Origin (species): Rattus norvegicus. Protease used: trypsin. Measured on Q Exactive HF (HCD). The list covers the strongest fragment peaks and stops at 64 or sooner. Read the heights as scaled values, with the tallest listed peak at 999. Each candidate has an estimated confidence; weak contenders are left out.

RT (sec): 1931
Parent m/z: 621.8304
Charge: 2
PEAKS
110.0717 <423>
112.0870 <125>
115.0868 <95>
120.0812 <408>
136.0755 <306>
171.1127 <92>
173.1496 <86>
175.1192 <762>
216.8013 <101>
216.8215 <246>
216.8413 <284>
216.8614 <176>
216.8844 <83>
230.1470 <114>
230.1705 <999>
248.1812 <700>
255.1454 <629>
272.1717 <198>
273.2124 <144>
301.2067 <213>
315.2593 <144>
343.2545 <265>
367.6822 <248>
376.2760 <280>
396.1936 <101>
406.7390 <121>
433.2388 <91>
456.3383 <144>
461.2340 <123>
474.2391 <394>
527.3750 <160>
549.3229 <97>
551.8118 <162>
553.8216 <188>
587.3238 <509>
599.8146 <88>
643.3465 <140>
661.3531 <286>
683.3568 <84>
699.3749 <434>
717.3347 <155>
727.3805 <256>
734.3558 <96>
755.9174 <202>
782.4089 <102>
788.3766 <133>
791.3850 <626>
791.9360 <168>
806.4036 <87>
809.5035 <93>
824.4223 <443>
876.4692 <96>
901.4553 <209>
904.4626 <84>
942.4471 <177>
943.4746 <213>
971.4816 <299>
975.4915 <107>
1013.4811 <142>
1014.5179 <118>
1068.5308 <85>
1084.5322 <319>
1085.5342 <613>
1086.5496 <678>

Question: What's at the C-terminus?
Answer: The residue is arginine (R).

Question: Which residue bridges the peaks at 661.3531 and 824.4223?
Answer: A gap of 163.0692 fits tyrosine (Y), residue mass 163.0633.

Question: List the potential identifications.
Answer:
  (+229.16)-AC(+57.02)VTYFPR | 99%

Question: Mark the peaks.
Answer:
- y1, 175.1192
- y2, 272.1717
- y5, 683.3568
- y6, 782.4089
- y7, 942.4471
- b1, 301.2067
- b2, 461.2340
- b4, 661.3531
- b5, 824.4223
- b6, 971.4816
- b7, 1068.5308
- y2-NH3, 255.1454
- b4-H2O, 643.3465
- b5-H2O, 806.4036
- a1, 273.2124
- a2, 433.2388
- immonium R-NH3, 112.0870
- immonium F, 120.0812
- immonium Y, 136.0755
- intact tag, 230.1705

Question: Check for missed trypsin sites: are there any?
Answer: None.

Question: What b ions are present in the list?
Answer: b1, b2, b4, b5, b6 and b7.

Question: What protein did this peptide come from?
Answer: Proline-, glutamic acid- and leucine-rich protein 1 (Pelp1, Q56B11), residues 201 to 208.

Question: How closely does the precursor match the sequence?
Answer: The mass error is +2.6 ppm, as the calculated m/z is 621.8288.